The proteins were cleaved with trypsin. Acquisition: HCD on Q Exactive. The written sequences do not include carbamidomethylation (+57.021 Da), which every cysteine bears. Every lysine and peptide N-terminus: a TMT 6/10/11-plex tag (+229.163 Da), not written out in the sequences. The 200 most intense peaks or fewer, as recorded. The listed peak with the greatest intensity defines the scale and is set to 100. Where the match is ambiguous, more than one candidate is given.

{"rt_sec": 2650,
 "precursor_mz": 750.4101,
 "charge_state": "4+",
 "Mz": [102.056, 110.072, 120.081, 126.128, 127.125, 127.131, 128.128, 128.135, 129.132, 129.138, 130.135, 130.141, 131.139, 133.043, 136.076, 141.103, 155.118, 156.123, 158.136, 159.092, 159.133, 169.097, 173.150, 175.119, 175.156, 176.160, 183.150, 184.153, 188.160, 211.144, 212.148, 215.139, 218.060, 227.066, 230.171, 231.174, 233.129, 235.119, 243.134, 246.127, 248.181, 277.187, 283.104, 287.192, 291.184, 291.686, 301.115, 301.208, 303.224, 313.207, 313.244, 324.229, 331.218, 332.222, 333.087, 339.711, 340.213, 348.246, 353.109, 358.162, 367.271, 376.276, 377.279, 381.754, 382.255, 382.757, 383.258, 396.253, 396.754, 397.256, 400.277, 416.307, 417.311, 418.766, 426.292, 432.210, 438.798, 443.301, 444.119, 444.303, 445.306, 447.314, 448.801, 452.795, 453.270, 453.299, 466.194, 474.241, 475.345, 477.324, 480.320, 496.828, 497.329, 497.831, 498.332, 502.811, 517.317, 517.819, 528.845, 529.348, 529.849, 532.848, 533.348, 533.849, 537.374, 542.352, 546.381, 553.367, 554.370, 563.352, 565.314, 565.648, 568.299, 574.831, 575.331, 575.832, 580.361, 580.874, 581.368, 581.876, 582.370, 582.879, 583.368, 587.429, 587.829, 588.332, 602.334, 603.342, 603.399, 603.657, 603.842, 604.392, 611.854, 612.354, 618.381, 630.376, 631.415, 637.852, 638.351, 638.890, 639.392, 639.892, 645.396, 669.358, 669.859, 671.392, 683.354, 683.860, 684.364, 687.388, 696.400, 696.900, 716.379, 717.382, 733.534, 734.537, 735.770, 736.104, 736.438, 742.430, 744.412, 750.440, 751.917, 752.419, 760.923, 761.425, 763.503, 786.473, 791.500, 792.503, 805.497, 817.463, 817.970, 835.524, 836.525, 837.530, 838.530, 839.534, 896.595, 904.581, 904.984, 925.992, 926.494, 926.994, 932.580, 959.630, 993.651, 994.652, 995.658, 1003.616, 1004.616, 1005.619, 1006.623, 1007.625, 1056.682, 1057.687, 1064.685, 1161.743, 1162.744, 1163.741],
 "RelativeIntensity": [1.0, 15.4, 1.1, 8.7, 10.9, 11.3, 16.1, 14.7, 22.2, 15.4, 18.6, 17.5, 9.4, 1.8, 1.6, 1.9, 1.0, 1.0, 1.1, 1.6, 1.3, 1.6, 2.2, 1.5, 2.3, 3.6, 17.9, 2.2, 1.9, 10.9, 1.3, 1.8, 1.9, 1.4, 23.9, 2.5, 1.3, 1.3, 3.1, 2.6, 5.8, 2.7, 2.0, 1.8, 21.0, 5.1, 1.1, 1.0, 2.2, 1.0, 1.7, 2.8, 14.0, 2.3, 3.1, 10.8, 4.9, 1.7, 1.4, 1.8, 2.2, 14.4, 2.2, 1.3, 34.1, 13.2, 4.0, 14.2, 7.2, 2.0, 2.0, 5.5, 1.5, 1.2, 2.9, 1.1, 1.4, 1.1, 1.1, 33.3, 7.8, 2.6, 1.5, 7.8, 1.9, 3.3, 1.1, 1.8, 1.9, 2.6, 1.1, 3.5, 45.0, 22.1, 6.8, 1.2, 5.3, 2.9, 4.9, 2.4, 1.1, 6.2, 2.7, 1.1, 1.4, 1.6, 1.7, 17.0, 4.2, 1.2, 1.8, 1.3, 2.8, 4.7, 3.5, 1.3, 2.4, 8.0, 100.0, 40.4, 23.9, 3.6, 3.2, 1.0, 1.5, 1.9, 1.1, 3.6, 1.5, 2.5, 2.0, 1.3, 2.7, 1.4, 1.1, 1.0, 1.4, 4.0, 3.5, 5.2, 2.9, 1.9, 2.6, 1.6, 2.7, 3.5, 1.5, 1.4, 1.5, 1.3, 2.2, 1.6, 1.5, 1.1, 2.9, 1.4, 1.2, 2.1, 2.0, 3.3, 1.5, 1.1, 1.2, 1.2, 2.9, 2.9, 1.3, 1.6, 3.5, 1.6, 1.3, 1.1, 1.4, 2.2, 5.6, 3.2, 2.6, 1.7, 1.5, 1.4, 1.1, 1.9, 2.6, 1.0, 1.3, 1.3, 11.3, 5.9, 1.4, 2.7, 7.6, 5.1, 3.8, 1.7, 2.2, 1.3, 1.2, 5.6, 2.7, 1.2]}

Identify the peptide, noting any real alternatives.
TLHPLLEDGCIEDDPAPYKK (prob. 99%)

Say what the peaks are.
y4++ 497.33
b2+ 444.30
whole tag 230.17
tag reporter 129.13
y4++ isotope 497.83
b3++ 291.18
tag reporter 130.14
internal PL-CO 183.15
tag reporter 130.14
a3+ 553.37
tag reporter 128.13
tag reporter 129.14
imm H 110.07
tag reporter 128.14
y1+ 376.28
b5++ 396.25
b1+ 331.22
y4+ 993.65
tag reporter 127.13
internal PL 211.14
tag reporter 127.13
b4++ 339.71
tag reporter 131.14
tag reporter 126.13
b6++ 452.80
b2+ isotope 445.31
b5++ isotope 396.75
y4++ 2nd isotope 498.33
y5++ 532.85
y4+ isotope 994.65
y6+ 1161.74
a2+ 416.31
b7++ 517.32
y7++ 638.89
b3++ isotope 291.69
b4++ isotope 340.21
b8++ 574.83
a3+ isotope 554.37
b9++ 603.34
b8++ isotope 575.33
b5+ 791.50
b6++ isotope 453.30
internal DGC 333.09
internal LE 243.13
y7++ isotope 639.39
b7++ isotope 517.82
y9++ isotope 761.43
y2+ 733.53
y9++ 760.92
b2-H2O+ 426.29
internal PLLED 568.30
internal PLL 324.23
y6+ isotope 1162.74
y5++ isotope 533.35
y12++ isotope 926.49
whole tag isotope 231.17
b1+ isotope 332.22
internal PL-CO isotope 184.15
y2++ 367.27
y1+ isotope 377.28
a1+ 303.22
y8++ 696.40
b9++ isotope 603.84
b5++ 2nd isotope 397.26
y7++ 2nd isotope 639.89
internal PA-CO 141.10
internal PLLE 453.27
y12++ 925.99
internal GC 218.06
imm C(cam) 133.04
internal LE-CO 215.14
internal LED 358.16
imm Y 136.08
internal PAPYK 786.47
y8++ isotope 696.90
internal PA 169.10
b5+ isotope 792.50
y3++ 448.80
b10++ 683.35
a2+ isotope 417.31
y3+ 896.60
b10++ 2nd isotope 684.36
y10++ isotope 817.97
b10++ isotope 683.86
b6+ 904.58
y4+ 2nd isotope 995.66
y2+ isotope 734.54
b8++ 2nd isotope 575.83
internal HP 235.12
internal PL isotope 212.15
a5+ 763.50
y5+ 1064.69
y6+ 2nd isotope 1163.74
b3-H2O+ 563.35
internal PYK 618.38
y10++ 817.46
y5++ 2nd isotope 533.85
imm E 102.06
y12++ 2nd isotope 926.99
y7-NH3++ 630.38

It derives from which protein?
E3 ubiquitin-protein ligase RNF213 (Rnf213, E9Q555), residues 2820 to 2839.